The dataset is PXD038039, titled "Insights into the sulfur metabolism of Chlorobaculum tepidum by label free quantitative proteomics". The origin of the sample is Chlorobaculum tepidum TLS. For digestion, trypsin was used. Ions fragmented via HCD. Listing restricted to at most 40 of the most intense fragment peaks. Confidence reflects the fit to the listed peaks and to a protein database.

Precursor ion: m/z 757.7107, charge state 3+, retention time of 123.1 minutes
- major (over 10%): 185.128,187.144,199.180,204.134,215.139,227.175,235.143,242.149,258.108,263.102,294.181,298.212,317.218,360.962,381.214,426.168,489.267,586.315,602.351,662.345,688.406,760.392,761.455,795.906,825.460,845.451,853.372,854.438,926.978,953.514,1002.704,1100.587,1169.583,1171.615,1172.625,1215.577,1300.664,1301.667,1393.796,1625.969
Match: IIAVAADDM(ox)SVSDIHDIGDLGK
Confidence: probable
Not ruled out: none
Mods: oxidation on M9; Monoisotopic mass: 2270.1100 Da; Share of listed intensity explained: 36%; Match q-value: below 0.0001; Order not fixed by the main ion series: V4-V11, S12-I14, H15-D16, G18-D19, G21-K22
Annotated peaks: 199.180 a2+, 204.134 y2+, 227.175 b2+, 242.149 int(AVA), 258.108 int(AAD), 298.212 b3+, 317.218 y3+, 489.267 y5+, 602.351 y6+, 854.438 y8+, 1169.583 y11+